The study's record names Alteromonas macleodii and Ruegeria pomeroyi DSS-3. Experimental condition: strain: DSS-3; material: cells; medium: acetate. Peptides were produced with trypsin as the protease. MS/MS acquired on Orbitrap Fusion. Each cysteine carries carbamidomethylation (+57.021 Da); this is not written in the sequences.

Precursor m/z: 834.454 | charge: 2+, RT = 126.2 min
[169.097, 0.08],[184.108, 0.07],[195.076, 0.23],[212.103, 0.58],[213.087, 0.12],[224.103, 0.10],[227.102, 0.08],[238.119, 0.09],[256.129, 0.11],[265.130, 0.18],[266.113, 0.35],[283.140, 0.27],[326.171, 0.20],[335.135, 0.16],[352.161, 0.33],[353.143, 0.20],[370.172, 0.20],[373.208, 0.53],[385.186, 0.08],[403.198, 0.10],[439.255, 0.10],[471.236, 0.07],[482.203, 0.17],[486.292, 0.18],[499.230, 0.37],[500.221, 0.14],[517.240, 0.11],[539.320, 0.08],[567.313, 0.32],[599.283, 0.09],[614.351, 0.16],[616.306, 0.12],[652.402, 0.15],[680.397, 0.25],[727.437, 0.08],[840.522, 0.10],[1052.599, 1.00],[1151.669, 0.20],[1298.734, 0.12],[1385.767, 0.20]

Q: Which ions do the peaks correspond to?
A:
1052.599 y10
212.103 b2
373.208 y3
499.230 b5-H2O
266.113 b3-NH3
352.161 b4-H2O
567.313 PDILGA internal
283.140 b3
195.076 b2-NH3
370.172 b4
1385.767 y13
1151.669 y11
353.143 b4-NH3
326.171 PDI internal
486.292 y4
265.130 b3-H2O
614.351 y6
1298.734 y12
616.306 b6
213.087 PD internal
517.240 b5
256.129 PAS internal
439.255 PDIL internal
840.522 y8
403.198 PASF internal
599.283 b6-NH3
238.119 PAS-H2O internal
539.320 y5-H2O
727.437 y7
169.097 PA internal
227.102 PE internal
184.108 a2

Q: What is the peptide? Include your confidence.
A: NPASFVPDILGALPEK
Estimated confidence: 0.99
Competing matches: n/a

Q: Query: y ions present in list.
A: y3, y4, y6, y7, y8, y10, y11, y12 and y13.

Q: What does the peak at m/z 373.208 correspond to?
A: The annotation at m/z 373.208 is y3, which stands for the last 3 residues (PEK), charge 1+.

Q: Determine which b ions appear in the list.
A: b2, b3, b4, b5 and b6.